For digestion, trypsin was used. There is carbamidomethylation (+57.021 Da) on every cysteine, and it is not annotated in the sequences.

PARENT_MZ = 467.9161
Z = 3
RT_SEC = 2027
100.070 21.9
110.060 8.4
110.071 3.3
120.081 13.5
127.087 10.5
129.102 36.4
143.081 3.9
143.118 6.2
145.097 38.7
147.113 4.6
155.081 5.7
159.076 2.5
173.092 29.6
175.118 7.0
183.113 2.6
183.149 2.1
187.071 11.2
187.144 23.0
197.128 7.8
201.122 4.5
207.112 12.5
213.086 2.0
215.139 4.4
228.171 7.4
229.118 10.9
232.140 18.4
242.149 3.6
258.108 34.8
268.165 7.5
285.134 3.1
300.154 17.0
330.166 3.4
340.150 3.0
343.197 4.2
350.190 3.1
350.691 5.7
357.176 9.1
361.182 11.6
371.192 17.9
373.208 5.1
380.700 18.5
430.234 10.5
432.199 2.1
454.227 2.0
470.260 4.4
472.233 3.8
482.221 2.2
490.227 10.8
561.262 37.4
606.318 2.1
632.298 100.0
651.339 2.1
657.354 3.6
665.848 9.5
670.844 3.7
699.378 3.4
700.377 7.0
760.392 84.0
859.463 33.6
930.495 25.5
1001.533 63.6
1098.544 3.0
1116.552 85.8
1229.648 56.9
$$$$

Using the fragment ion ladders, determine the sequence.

The uncharged mass of the precursor at m/z 467.9161 (3+) is 1400.726 Da.

The y series goes from the C-terminus, and its starting value is water plus a proton (19.018):
y1 175.118: +156.100 = R
y2 232.140: +57.022 = G
y3 361.182: +129.042 = E
y4 490.227: +129.045 = E
y5 561.262: +71.035 = A
y6 632.298: +71.036 = A
y7 760.392: +128.094 = K
y8 859.463: +99.071 = V
y9 930.495: +71.032 = A
y10 1001.533: +71.038 = A
y11 1116.552: +115.019 = D
y12 1229.648: +113.096 = L/I
How far from the last y ion to MH+? 172.09 = a gap that may be A + T (this step gives no order)

b series read N-terminus first; origin at a proton (1.007):
b2 173.092: +172.085 = a gap that may be A + T (this step gives no order)
b? 472.233: +299.141 = a gap of unknown composition

Putting the steps together: <172.085>LDAAVKAAEEGR. This is not a full sequence. Read L as L or I.

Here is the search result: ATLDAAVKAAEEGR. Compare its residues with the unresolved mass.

AT weighs 172.085, for the gap of 172.085.
Its calculated mass is 1400.726 Da, and the precursor gives 1400.726.

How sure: 0.99
Peak labels: 632.298 -> y6; 1116.552 -> y11; 760.392 -> y7; 1001.533 -> y10; 1229.648 -> y12; 145.097 -> a2; 561.262 -> y5; 258.108 -> int. DAA; 859.463 -> y8; 173.092 -> b2; 930.495 -> y9; 187.144 -> int. TL-CO; 380.700 -> y7++; 232.140 -> y2; 371.192 -> int. LDAA; 300.154 -> int. LDA; 361.182 -> y3; 187.071 -> int. DA; 229.118 -> int. LD; 490.227 -> y4; 430.234 -> y8++; 665.848 -> y13++; 357.176 -> int. DAAV; 197.128 -> int. TL-H2O; 268.165 -> b3-H2O; 228.171 -> int. VK; 175.118 -> y1; 155.081 -> b2-H2O; 201.122 -> int. LD-CO; 215.139 -> int. TL; 143.081 -> int. AA; 472.233 -> b5; 242.149 -> int. AAV; 330.166 -> int. TLD; 1098.544 -> y11-H2O; 159.076 -> int. DA-CO; 606.318 -> y12-H2O++; 454.227 -> b5-H2O